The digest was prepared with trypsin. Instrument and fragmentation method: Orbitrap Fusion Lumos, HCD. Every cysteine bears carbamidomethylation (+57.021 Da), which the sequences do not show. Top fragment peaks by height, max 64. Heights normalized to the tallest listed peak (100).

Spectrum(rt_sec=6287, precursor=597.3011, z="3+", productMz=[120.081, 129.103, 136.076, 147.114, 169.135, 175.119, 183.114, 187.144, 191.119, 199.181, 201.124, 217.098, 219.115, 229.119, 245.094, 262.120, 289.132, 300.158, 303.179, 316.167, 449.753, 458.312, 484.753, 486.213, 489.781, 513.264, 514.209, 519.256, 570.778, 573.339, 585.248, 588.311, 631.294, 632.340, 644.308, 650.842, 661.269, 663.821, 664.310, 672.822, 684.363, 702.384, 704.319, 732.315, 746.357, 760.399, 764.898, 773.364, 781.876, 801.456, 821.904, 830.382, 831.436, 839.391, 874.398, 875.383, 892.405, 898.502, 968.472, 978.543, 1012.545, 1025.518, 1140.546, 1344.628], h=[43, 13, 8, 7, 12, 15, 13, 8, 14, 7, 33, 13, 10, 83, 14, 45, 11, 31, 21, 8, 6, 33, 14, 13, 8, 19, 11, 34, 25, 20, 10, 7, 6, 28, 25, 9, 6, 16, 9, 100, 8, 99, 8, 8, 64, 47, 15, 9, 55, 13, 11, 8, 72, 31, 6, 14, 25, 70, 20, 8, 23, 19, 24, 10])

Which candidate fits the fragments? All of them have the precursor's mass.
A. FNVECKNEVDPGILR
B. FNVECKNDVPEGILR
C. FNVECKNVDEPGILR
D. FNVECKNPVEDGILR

Option D. The number of matched b and y ions is 10 for A, 10 for B, 10 for C and 12 for D.

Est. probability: 99%
Peak assignments: 120.081 -> imm(F) | 175.119 -> y1 | 245.094 -> b2-NH3 | 262.120 -> b2 | 449.753 -> y8^2 | 458.312 -> y4 | 573.339 -> y5 | 650.842 -> y11^2 | 684.363 -> y6-H2O | 702.384 -> y6 | 764.898 -> y13^2 | 801.456 -> y7 | 874.398 -> b7-H2O | 875.383 -> b7-NH3 | 892.405 -> b7 | 898.502 -> y8 | 1012.545 -> y9
Likely also present: LDAFGFDGHAQISEQR (3+), giving 229.119 -> b2 | 300.158 -> b3 | 303.179 -> y2 | 519.256 -> y4 | 632.340 -> y5 | 760.399 -> y6 | 831.436 -> y7 | 1025.518 -> y9 | 1140.546 -> y10